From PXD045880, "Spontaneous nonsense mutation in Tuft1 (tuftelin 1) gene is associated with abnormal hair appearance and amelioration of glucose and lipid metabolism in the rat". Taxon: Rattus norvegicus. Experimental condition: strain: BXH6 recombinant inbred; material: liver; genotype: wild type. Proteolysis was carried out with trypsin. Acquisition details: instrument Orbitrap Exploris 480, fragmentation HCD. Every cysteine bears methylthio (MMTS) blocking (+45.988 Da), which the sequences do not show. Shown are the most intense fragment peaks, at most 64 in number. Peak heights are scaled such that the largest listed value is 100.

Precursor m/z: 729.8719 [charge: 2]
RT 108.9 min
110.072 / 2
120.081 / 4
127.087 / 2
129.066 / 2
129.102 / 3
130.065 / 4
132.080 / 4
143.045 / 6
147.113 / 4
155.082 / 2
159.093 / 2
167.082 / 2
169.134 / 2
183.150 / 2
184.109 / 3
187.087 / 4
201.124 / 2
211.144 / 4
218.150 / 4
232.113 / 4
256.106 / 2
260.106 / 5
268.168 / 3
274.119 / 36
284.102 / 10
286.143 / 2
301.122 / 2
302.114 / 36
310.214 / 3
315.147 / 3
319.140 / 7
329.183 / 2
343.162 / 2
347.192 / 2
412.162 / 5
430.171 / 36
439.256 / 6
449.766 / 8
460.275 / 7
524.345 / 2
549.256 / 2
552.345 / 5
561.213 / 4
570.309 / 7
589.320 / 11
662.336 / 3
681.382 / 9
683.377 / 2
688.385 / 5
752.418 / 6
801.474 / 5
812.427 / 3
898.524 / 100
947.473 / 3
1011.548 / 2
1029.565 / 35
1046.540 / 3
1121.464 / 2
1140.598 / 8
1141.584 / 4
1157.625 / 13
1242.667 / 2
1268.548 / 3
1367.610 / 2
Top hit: DWQMPLVELEAK (99%)
Modifications: none; Formula: C66H103N15O20S; Calculated monoisotopic mass: 1457.7225 Da; Mass error: +4.7 ppm; Explained intensity: 80%; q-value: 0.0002; Protein: Interferon-gamma-inducible GTPase Ifgga1 protein (RGD1309362, Q4V797); Location: 332-343; Residues whose order the peaks leave open: D1-W2
What each peak is: y8 898.524 | b2 302.114 | a2 274.119 | b3 430.171 | y9 1029.565 | y10 1157.625 | y5 589.320 | b2-H2O 284.102 | int PLVELE 681.382 | y10-NH3 1140.598 | y8^2+ 449.766 | y4 460.275 | y10-H2O^2+ 570.309 | int PLVE 439.256 | y6 688.385 | int QM 260.106 | b3-H2O 412.162 | y7 801.474 | b4 561.213 | y2 218.150 | int QM-CO 232.113 | int PL 211.144 | y1 147.113 | int PLV 310.214 | int WQ 315.147 | y1-H2O 129.102 | y3 347.192 | W immonium 159.093 | y2-NH3 201.124 | y3-H2O 329.183 | y9-H2O 1011.548 | int PL-CO 183.150